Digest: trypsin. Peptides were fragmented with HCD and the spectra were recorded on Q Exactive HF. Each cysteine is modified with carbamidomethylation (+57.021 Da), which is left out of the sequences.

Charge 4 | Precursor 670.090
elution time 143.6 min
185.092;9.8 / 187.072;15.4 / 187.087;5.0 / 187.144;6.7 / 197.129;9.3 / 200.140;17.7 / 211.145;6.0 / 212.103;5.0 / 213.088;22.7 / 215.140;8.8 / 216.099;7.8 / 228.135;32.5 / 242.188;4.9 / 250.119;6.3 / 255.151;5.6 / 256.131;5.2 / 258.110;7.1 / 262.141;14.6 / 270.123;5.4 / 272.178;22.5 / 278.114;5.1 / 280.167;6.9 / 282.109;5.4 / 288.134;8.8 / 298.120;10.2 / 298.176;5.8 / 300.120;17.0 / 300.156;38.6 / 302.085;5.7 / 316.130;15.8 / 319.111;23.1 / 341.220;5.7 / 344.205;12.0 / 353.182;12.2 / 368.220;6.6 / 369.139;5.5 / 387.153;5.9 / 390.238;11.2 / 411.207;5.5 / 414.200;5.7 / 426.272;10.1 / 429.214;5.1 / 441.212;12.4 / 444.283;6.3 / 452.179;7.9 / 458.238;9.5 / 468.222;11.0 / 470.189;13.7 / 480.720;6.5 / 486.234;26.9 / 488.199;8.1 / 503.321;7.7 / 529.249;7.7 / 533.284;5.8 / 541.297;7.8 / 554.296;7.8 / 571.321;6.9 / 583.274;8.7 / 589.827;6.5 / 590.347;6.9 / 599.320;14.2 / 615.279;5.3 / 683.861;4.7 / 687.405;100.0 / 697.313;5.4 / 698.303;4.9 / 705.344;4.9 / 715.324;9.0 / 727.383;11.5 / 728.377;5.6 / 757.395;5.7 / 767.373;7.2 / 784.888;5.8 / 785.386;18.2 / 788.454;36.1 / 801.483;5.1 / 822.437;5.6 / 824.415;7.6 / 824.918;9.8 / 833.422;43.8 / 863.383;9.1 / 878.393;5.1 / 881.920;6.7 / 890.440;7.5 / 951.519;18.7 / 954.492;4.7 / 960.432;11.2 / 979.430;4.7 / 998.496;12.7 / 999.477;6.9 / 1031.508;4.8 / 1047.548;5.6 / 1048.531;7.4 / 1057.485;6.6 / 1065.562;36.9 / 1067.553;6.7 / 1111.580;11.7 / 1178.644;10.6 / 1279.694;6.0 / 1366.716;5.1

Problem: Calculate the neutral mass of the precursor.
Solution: 2676.331 Da, the result of (m/z minus 1.00728) times 4.

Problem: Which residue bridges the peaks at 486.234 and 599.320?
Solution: The residue matching the gap of 113.086 is leucine or isoleucine (L/I), residue mass 113.084.

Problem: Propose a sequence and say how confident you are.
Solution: GLEWIGEINPDSSTINYTPSLKDK
Assignment confidence: almost certain, 98%

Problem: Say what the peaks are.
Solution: 687.405 = y6; 833.422 = y15 2+; 300.156 = b3; 1065.562 = y9; 788.454 = y7; 228.135 = IN internal; 486.234 = b4; 213.088 = PD internal; 951.519 = y8; 785.386 = b7; 200.140 = IN-CO internal; 300.120 = PDS internal; 316.130 = EW internal; 187.072 = GE internal; 262.141 = y2; 599.320 = b5; 344.205 = y6 2+; 727.383 = y13 2+; 390.238 = y3; 468.222 = b4-H2O; 1178.644 = y10; 298.120 = EW-H2O internal; 426.272 = PSLK internal; 824.918 = y15-H2O 2+ isotope; 185.092 = PS internal; 458.238 = a4; 197.129 = TI-H2O internal; 288.134 = EW-CO internal; 215.140 = TI internal; 488.199 = PDSST internal; 541.297 = PSLKD internal; 503.321 = y4; 824.415 = y15-H2O 2+; 890.440 = y16 2+; 1048.531 = y9-NH3; 767.373 = b7-H2O; 590.347 = y5; 280.167 = PSL-H2O internal; 187.144 = TI-CO internal; 589.827 = y10 2+; 250.119 = NY-CO internal; 1279.694 = y11; 387.153 = PDSS internal; 298.176 = PSL internal; 533.284 = y9 2+; 757.395 = a7; 414.200 = GEIN internal; 1047.548 = y9-H2O; 411.207 = LEW-H2O internal; 282.109 = PDS-H2O internal; 1366.716 = y12; 429.214 = LEW internal; 278.114 = NY internal; 212.103 = NP internal; 242.188 = LK internal; 1031.508 = y19-NH3 2+; 683.861 = y12 2+

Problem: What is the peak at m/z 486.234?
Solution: The annotation at m/z 486.234 is b4, which stands for the first 4 residues (GLEW), charge 1+.